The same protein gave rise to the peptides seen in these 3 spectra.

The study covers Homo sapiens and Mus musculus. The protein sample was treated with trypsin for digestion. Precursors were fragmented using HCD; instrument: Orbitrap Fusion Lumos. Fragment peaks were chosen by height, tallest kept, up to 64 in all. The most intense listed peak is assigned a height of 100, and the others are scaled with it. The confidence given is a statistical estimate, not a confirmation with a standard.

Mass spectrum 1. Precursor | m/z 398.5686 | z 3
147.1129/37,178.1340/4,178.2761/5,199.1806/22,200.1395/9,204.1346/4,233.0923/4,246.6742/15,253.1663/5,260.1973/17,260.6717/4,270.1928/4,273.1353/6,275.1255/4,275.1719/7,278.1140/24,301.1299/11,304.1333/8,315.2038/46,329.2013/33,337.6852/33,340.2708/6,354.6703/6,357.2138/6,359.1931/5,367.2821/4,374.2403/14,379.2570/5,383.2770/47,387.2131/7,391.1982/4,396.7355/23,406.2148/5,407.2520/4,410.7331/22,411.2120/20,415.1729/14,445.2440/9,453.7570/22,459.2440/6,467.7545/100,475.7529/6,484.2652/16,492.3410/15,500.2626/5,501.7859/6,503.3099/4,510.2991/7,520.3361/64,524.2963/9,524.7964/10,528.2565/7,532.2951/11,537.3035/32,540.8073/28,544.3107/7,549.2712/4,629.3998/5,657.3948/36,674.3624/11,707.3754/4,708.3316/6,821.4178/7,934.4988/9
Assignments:
ion	m/z
y1 +K	147.1129
y2 +L	260.1973
y3 +N	374.2403
y4 +Y	537.3035
y5 +H	674.3624
y5(2+)	337.6852
y6(2+) +H	406.2148
y7(2+) +R	484.2652
y8(2+) +I	540.8073
b3 +LIR	383.2770
b4 +H	520.3361
b4(2+)	260.6717
b5 +H	657.3948
b5(2+)	329.2013
b6(2+) +Y	410.7331
b7 +N	934.4988
b7(2+)	467.7545
b8(2+) +L	524.2963
y3-NH3	357.2138
y7-NH3(2+)	475.7529
y8-NH3(2+)	532.2951
b4-NH3	503.3099
b7-NH3(2+)	459.2440
a2	199.1806
a4	492.3410
a5	629.3998
internal IR	270.1928
internal HY-CO	273.1353
internal HH	275.1255
internal YN	278.1140
internal HY	301.1299
internal YNL	391.1982
internal IRH	407.2520
internal HYN	415.1729
internal HYNL	528.2565
internal IRHH	544.3107
b8(2+) M+1	524.7964
Call: LIRHHYNLK (confidence 99%)

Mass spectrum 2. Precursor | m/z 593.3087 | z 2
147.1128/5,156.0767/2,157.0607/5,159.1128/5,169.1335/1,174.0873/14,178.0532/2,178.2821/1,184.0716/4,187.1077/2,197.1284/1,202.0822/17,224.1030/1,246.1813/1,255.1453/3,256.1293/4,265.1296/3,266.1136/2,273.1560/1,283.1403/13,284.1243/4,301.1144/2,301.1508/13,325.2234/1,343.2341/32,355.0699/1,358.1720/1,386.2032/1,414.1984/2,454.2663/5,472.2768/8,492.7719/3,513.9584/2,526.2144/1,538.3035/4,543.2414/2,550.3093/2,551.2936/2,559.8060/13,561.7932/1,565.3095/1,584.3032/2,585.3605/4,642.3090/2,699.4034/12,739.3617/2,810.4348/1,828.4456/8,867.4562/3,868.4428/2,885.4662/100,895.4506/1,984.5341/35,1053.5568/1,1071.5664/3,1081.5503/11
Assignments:
ion	m/z
y1 +K	147.1128
y2 +V	246.1813
y3 +P	343.2341
y4 +E	472.2768
y5 +I	585.3605
y6 +N	699.4034
y7 +E	828.4456
y8 +G	885.4662
y9 +V	984.5341
y9(2+)	492.7719
y10 +S	1071.5664
b2 +NS	202.0822
b3 +V	301.1508
b4 +G	358.1720
y3-H2O	325.2234
y4-H2O	454.2663
y7-H2O	810.4348
y8-H2O	867.4562
y8-NH3	868.4428
y10-H2O	1053.5568
b2-H2O	184.0716
b3-H2O	283.1403
b3-NH3	284.1243
a2	174.0873
a3	273.1560
precursor-H2O(2+)	584.3032
internal SV-CO	159.1128
internal PV-CO	169.1335
internal SV	187.1077
internal PV	197.1284
internal GEN	301.1144
internal GENI	414.1984
Call: NSVGENIEPVK (confidence 99%)

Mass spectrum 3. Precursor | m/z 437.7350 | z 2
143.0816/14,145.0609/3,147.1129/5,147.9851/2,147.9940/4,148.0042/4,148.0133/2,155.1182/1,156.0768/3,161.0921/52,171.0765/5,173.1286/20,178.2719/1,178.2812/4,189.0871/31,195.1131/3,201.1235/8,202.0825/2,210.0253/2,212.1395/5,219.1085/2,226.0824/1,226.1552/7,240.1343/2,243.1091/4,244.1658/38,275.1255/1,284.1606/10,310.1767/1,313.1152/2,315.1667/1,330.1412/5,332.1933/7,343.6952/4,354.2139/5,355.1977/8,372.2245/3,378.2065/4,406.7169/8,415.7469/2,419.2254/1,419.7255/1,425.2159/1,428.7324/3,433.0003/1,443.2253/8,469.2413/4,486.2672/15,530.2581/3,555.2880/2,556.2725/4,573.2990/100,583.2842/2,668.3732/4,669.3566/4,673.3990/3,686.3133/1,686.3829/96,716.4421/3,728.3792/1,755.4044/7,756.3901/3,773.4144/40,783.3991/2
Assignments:
ion	m/z
y1 +K	147.1129
y2 +P	244.1658
y3 +Q	372.2245
y4 +N	486.2672
y5 +S	573.2990
y6 +L	686.3829
y6(2+)	343.6952
y7 +S	773.4144
b2 +TS	189.0871
y2-H2O	226.1552
y3-H2O	354.2139
y3-NH3	355.1977
y4-NH3	469.2413
y5-H2O	555.2880
y5-NH3	556.2725
y6-H2O	668.3732
y6-NH3	669.3566
y7-H2O	755.4044
y7-NH3	756.3901
y7-H2O(2+)	378.2065
b2-H2O	171.0765
b3-H2O	284.1606
a2	161.0921
precursor-H2O(2+)	428.7324
internal SL-CO	173.1286
internal SL	201.1235
internal SN	202.0825
internal NQ	243.1091
internal LSN	315.1667
internal SNQ	330.1412
internal LSNQ	443.2253
Call: TSLSNQPK (confidence 99%)

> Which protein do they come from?
PMS1 protein homolog 1 (PMS1, P54277, Homo sapiens).

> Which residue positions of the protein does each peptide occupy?
LIRHHYNLK (275-283), NSVGENIEPVK (506-516), TSLSNQPK (670-677).

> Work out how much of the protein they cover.
Sequence coverage is 3% (28 of 932 residues).